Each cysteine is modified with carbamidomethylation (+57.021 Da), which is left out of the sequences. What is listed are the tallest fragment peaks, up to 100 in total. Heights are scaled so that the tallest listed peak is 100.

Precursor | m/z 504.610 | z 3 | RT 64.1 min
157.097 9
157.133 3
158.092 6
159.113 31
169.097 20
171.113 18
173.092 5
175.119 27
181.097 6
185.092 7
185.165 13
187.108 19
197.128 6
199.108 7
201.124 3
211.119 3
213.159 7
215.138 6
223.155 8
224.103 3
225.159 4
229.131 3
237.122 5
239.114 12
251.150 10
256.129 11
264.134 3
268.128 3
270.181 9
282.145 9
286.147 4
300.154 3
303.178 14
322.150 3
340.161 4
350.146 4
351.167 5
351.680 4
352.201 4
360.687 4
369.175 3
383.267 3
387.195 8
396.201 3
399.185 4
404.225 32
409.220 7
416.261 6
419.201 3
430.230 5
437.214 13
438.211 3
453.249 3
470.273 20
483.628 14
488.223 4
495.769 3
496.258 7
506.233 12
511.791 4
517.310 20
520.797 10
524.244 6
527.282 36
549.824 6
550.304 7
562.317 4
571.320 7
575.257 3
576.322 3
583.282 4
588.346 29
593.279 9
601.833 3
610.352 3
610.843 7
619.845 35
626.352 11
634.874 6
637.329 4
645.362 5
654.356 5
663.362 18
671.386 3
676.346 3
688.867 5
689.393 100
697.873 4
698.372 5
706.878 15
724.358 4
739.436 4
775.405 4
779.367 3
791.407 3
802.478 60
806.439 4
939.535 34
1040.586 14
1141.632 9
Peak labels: y7 at 689.393, y8 at 802.478, y12++ at 619.845, y9 at 939.535, y4 at 404.225, a2 at 159.113, y6 at 588.346, y1 at 175.119, y9++ at 470.273, y5 at 517.310, b2-H2O at 169.097, b2 at 187.108, y13++ at 663.362, internal PT-CO at 171.113, y14++ at 706.878, y3 at 303.178, y10 at 1040.586, internal PTTH at 437.214, internal TH at 239.114, b3-H2O at 256.129, y10++ at 520.797, internal HI at 251.150, y11 at 1141.632, internal PTT-H2O at 282.145, internal SP-CO at 157.097, internal HI-CO at 223.155, y4-NH3 at 387.195, internal SP at 185.092, y11++ at 571.320, y12-H2O++ at 610.843, internal PT at 199.108, y1-NH3 at 158.092, internal IT at 215.138, internal IT-H2O at 197.128, internal PT-H2O at 181.097, y13-H2O++ at 654.356, internal TA at 173.092, y14-H2O++ isotope at 698.372, internal TTH at 340.161, y14-H2O++ at 697.873, y10-H2O++ at 511.791, y11-H2O++ at 562.317, y7-H2O at 671.386, internal PTT at 300.154, internal TTH-H2O at 322.150, internal TH-CO at 211.119, y2-NH3 at 229.131, internal TTHI at 453.249
Proposed peptides:
- VSSPTTHITALTGAR | 99%
Molecular formula: C64H110N20O22
Intensity explained: 71%
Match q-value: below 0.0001
From protein: Uncharacterized protein (SPO1221, Q5LU37)
Position in protein: 73-87
Organism: Ruegeria pomeroyi

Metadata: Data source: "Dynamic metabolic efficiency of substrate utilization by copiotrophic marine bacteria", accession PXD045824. The study covers Alteromonas macleodii and Ruegeria pomeroyi DSS-3. Sample conditions: strain: DSS-3; material: cells; medium: acetate. Proteins were subjected to digestion with trypsin. Data acquired on Orbitrap Fusion.